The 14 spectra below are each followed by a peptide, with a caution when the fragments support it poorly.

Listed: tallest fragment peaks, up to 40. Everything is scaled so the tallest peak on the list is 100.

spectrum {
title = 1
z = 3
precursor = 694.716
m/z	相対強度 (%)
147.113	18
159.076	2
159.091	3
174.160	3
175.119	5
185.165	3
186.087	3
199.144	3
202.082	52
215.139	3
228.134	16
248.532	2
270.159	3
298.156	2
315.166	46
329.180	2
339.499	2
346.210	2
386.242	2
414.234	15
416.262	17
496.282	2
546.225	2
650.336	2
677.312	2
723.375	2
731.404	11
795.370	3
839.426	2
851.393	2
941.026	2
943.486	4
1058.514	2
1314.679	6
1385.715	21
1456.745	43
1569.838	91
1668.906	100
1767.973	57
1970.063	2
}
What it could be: {"SNLVVIAATNRPN[+0.9840]SIDGALR": "high"}
Formula: C88H152N28O30
Monoisotopic mass: 2081.1229 Da
Cleavages seen: 11 of 19
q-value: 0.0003
Fragment assignments: 1668.91 y16; 1569.84 y15; 1767.97 y17; 202.08 b2; 315.17 b3; 1456.75 y14; 1385.72 y13; 416.26 y4; 228.13 NL internal; 414.23 b4; 731.40 y7; 1314.68 y12; 175.12 y1; 943.49 y9; 199.14 VV internal; 496.28 b5-NH3; 941.03 y18++; 386.24 a4

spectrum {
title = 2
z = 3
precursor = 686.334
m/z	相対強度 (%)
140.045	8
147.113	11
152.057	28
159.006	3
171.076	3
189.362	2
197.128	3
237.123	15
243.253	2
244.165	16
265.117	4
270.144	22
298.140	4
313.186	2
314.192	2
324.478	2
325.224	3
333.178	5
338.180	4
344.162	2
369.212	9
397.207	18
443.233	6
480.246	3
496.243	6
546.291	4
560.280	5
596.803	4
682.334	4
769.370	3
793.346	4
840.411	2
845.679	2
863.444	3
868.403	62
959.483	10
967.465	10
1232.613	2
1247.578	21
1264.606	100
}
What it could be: {"EDALATKNM[+15.9949]VVGESVYGEK with an M+1 precursor": "moderate"}
Fragment assignments: 868.40 y8; 147.11 y1; 967.47 y9; 496.24 y4; 333.18 y3; 682.33 y6

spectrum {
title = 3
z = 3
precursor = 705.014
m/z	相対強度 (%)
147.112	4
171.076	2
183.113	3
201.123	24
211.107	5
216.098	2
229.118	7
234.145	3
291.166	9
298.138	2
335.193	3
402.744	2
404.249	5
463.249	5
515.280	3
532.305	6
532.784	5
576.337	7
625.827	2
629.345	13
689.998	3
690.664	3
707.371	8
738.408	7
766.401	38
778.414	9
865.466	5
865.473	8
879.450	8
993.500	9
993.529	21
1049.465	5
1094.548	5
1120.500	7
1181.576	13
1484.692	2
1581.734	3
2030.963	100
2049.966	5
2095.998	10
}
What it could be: {"MREIVHVQAGQC[+57.0215]GN[+0.9840]QIGSK": "low", "MREIVHVQAGQ[+0.9840]C[+57.0215]GNQIGSK": "low"}
Fragment assignments for the first candidate: 766.40 b6; 993.53 b8; 629.35 b5; 291.17 y3; 865.47 b7; 1120.50 y11; 738.41 a6; 532.31 y5; 1049.47 y10; 404.25 y4; 532.78 b9++; 147.11 y1; 234.15 y2; 1581.73 b14; 515.28 y5-NH3; 1484.69 y14

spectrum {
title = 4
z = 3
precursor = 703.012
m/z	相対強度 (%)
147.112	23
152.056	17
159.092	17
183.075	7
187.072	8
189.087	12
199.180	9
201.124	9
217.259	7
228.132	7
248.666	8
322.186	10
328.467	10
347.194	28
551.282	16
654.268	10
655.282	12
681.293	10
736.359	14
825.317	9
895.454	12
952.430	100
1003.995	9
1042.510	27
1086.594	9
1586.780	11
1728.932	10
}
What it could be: {"AQAIHPGYGFLSENAGFAEK": "high"}
Formula: C96H139N25O29
Monoisotopic mass: 2106.0171 Da
Cleavages seen: 8 of 19
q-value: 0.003
Termini: one end was not made by the enzyme
Fragment assignments: 952.43 y9; 347.19 y3; 1042.51 b10; 147.11 y1; 551.28 y5; 736.36 y7; 895.45 b9; 1586.78 y15; 322.19 AIH internal; 201.12 LS internal; 183.08 b2-NH3

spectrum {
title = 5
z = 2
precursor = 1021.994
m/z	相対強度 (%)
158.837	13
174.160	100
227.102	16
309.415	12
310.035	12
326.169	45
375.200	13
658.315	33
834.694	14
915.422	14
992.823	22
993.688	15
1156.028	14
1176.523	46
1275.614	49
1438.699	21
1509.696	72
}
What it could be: {"LSLGYAYVNFQ[+0.9840]QPADAER": "low", "LSLGYAYVNFQQ[+0.9840]PADAER": "very low"}
Fragment assignments for the first candidate: 1509.70 y13; 1275.61 y11; 1176.52 y10; 658.32 y6; 915.42 y8; 375.20 y3

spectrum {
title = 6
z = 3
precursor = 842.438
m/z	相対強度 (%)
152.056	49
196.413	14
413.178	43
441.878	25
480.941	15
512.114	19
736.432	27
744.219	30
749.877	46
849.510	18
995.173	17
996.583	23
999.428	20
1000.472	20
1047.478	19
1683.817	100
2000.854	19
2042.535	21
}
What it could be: {"QDAIDRYNAPGAQQFIFLLSTR with an M+1 precursor": "low"}
Fragment assignments: 736.43 y6; 996.58 y8; 1047.48 b9; 849.51 y7

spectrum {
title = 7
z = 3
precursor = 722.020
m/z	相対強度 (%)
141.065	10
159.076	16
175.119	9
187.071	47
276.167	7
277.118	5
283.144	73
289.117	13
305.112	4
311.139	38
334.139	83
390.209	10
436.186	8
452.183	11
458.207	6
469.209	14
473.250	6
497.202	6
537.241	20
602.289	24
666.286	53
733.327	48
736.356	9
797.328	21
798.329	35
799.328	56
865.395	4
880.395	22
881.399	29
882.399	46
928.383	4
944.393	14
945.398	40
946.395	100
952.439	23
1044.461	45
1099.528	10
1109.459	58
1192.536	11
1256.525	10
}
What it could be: {"GAQAIHPGYGFLSENAGFAEK": "low"}
Fragment assignments: 311.14 b4-NH3; 952.44 y9; 1099.53 b11; 736.36 y7; 865.40 y8

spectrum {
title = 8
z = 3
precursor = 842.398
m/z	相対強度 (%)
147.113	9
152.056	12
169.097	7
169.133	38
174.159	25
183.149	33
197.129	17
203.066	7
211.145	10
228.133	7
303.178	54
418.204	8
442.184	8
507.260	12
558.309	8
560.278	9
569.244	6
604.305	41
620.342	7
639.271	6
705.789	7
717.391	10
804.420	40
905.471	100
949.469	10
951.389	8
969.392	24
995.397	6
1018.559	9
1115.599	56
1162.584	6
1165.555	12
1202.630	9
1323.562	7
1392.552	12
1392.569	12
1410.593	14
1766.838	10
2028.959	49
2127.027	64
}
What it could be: {"TN[+0.9840]GDIHNDTPAADSPITSLSVDQR": "high"}
Formula: C103H165N31O43
Monoisotopic mass: 2524.1678 Da
Cleavages seen: 12 of 23
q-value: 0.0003
Fragment assignments: 905.47 y8; 1115.60 y10; 303.18 y2; 604.31 y5; 804.42 y7; 183.15 PI-CO internal; 969.39 b9; 1410.59 b14; 1392.57 b14-H2O; 211.15 PI internal; 717.39 y6; 1202.63 y11; 1018.56 y9; 558.31 y10++; 418.20 y3; 951.39 b9-H2O; 169.10 PA internal; 203.07 DS internal; 1323.56 b13; 705.79 b14++; 569.24 b11++; 639.27 b6

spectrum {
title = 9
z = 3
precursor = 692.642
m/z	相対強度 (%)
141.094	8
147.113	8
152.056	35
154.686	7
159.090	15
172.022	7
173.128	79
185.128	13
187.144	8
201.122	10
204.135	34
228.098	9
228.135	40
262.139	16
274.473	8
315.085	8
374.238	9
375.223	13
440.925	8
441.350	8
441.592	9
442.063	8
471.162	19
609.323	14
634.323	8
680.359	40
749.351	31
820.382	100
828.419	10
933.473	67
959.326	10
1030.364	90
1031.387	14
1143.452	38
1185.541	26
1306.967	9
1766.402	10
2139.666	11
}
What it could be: {"HC[+57.0215]WSN[+0.9840]GTDAILADEMGLGK": "high"}
Formula: C87H134N24O31S2
Monoisotopic mass: 2074.9088 Da
Cleavages seen: 9 of 18
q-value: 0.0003
Fragment assignments: 820.38 y8; 1030.36 b9; 933.47 y9; 228.14 GLG internal; 1143.45 b10; 204.14 y2; 749.35 y7; 471.16 b8-H2O++; 159.09 W immonium; 185.13 AI internal; 959.33 b8; 374.24 y4; 634.32 y6; 147.11 y1

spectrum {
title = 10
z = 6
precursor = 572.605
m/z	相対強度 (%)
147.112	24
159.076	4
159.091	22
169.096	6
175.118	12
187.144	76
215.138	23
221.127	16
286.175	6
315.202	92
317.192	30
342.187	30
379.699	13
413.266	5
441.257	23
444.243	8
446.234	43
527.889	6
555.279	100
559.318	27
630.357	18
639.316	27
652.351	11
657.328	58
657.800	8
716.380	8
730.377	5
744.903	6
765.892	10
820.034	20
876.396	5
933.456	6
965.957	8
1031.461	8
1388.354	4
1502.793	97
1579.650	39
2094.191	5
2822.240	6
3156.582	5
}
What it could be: {"RANVDTFPAC[+57.0215]VHMMSNEREHLSSEALEAAR with an M+2 precursor": "moderate", "RANVDTFPAC[+57.0215]VHMMSN[+0.9840]EREHLSSEALEAAR with an M+1 precursor": "very low"}
Fragment assignments for the first candidate: 657.33 b6; 446.23 y4; 317.19 y3; 342.19 b3; 559.32 y5; 639.32 b6-H2O; 441.26 b4; 630.36 y6; 175.12 y1; 933.46 y9

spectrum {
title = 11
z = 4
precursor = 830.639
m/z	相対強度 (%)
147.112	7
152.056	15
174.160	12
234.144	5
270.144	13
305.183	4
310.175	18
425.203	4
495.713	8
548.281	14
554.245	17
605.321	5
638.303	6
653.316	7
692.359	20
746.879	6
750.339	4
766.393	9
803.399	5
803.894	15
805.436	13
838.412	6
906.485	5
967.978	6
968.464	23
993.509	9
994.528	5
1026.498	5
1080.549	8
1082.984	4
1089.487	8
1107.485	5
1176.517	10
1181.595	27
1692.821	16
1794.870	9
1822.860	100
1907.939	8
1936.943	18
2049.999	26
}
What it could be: {"RYLDGLTAERTSQ[+0.9840]NSELNNM[+15.9949]QDLVEDYK": "low", "RYLDGLTAERTSQN[+0.9840]SELNNM[+15.9949]QDLVEDYK": "very low", "RYLDGLTAERTSQNSELN[+0.9840]NM[+15.9949]QDLVEDYK": "very low", "RYLDGLTAERTSQNSELNN[+0.9840]M[+15.9949]QDLVEDYK": "very low"}
Fragment assignments for the first candidate: 1822.86 b16; 2050.00 b18; 968.46 b17++; 310.18 y2; 554.25 y4; 803.89 b14++; 548.28 b4; 766.39 y6; 1794.87 a16; 147.11 y1; 653.32 y5; 746.88 b13++; 838.41 b15-H2O++; 425.20 y3

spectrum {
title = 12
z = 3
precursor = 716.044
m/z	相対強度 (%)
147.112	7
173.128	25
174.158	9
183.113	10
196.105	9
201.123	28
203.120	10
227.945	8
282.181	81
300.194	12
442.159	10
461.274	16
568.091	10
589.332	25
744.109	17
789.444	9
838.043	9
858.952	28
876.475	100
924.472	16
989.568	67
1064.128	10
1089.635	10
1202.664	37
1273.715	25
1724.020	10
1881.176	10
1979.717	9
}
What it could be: {"ISVMGGEQAANVLSTVQKE[+57.0215]K": "low", "ISVMGGEQAANVLSTVQK[+57.0215]EK": "very low"}
Fragment assignments for the first candidate: 876.48 y7; 282.18 b3-H2O; 989.57 y8; 1202.66 y10; 201.12 b2; 173.13 a2; 1273.72 y11; 589.33 y4; 461.27 y3; 300.19 b3; 183.11 b2-H2O; 789.44 y6; 147.11 y1

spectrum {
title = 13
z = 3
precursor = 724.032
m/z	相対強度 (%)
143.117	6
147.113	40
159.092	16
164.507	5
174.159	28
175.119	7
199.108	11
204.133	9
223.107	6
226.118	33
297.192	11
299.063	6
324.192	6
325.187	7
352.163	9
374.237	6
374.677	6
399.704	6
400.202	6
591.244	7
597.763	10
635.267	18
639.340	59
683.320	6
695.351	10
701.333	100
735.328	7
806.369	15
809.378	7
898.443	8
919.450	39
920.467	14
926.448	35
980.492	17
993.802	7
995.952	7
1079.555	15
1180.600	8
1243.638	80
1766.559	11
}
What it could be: {"WRETQPQPGGILADDMGLGK with an M+1 precursor": "high"}
Formula: C94H149N27O30S
Monoisotopic mass: 2168.0684 Da
Cleavages seen: 9 of 19
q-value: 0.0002
Fragment assignments: 701.33 b5; 1243.64 y13; 147.11 y1; 919.45 y9; 926.45 b7; 226.12 QP internal; 159.09 W immonium; 806.37 y8; 204.13 y2; 898.44 b16++; 325.19 PGGI internal; 735.33 y7; 683.32 b5-H2O; 374.24 y4; 400.20 b6++ isotope; 399.70 b6++

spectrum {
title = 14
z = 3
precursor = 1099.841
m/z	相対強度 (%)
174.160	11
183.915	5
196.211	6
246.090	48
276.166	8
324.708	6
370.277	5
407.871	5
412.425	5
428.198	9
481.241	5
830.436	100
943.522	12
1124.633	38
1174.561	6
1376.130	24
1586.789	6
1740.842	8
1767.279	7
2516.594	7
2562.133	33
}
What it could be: {"MNLSVTSPYNADFDGDEMNLHLPQSLETR with an M+3 precursor": "low", "MNLSVTSPYNADFDGDEMN[+0.9840]LHLPQSLETR with an M+2 precursor": "very low", "MNLSVTSPYN[+0.9840]ADFDGDEMNLHLPQSLETR with an M+2 precursor": "very low"}
Fragment assignments for the first candidate: 830.44 y7; 246.09 b2; 2562.13 b23; 943.52 y8; 428.20 b4-H2O; 276.17 y2

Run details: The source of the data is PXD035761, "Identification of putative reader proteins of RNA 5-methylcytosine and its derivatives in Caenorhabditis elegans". The sample was taken from Caenorhabditis elegans. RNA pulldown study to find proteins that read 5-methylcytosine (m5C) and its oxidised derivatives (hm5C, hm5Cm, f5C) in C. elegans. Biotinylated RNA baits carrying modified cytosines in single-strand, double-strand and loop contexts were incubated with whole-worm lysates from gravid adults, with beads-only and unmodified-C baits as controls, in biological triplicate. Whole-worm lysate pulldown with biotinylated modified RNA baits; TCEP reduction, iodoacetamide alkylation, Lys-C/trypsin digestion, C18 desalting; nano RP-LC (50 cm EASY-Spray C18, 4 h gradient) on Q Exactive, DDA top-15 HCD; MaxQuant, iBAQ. Proteins were digested with trypsin. MS/MS acquired on Q Exactive. The peak lists were processed by MaxQuant, which moves fragments of known charge to their 1+ m/z.